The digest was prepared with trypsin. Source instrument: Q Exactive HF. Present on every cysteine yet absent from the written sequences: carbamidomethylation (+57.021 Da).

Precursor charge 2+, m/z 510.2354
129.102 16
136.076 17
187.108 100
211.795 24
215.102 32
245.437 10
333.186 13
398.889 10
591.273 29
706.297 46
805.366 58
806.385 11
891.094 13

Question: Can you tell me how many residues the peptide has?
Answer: Residues: 9.

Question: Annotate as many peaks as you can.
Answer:
187.108 → a2
805.366 → y7
706.297 → y6
215.102 → b2
591.273 → y5
333.186 → y3

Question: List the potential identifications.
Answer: {"DVVDEETGR": "firm, 99%"}

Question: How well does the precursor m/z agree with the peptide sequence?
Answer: Computed m/z 510.2356, giving -0.5 ppm error.

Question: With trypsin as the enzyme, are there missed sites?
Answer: None were missed.

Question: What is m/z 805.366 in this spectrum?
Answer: The peak at m/z 805.366 is assigned to y7, which represents the last 7 residues (VDEETGR), charge 1+.

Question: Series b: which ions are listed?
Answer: b2.